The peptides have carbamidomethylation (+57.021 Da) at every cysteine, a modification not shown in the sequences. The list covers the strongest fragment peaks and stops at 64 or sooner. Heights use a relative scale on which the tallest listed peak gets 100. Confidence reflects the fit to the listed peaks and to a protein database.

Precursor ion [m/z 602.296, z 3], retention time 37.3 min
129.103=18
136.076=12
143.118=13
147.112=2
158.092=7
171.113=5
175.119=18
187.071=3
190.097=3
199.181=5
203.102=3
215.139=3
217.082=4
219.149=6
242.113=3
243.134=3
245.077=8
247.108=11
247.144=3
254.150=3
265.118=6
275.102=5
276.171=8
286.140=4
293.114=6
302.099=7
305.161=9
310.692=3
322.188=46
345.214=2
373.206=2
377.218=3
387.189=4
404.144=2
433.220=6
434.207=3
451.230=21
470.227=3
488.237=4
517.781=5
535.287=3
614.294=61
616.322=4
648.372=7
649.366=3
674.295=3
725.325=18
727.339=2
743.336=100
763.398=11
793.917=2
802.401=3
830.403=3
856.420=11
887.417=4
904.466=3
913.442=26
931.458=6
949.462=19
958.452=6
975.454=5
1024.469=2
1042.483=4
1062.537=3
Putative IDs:
1) FKTTGLDEGIEYEFR, 98%
Calculated mass: 1803.8679 Da; Intensity explained: 81%; Backbone bonds with an ion: 12 of 14; Measured neutral mass: 1803.866 Da
Peak identities: 136.08: immonium Y, 143.12: GL-CO internal, 158.09: y1-NH3, 171.11: GL internal, 175.12: y1, 187.07: EG internal, 203.10: TT internal, 215.14: IE-CO internal, 217.08: DE-CO internal, 243.13: IE internal, 245.08: DE internal, 265.12: EY-CO internal, 275.10: EY-H2O internal, 276.17: b2, 286.14: GLD internal, 293.11: EY internal, 302.10: DEG internal, 305.16: y2-NH3, 322.19: y2, 373.21: TTGL internal, 377.22: b3, 387.19: TGLD internal, 433.22: y3-H2O, 434.21: y3-NH3, 451.23: y3, 535.29: b5, 614.29: y4, 648.37: b6, 725.33: y5-H2O, 743.34: y5, 763.40: b7, 856.42: y6, 913.44: y7, 931.46: b9-H2O, 949.46: b9, 1024.47: y8-H2O, 1042.48: y8, 1062.54: b10

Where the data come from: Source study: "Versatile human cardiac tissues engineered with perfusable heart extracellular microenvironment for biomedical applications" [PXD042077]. The sample was taken from Sus scrofa domesticus. Recorded for this sample: material: decellularized heart extracellular matrix hydrogel. enzyme=trypsin. Spectra were recorded on Q Exactive HF using HCD fragmentation.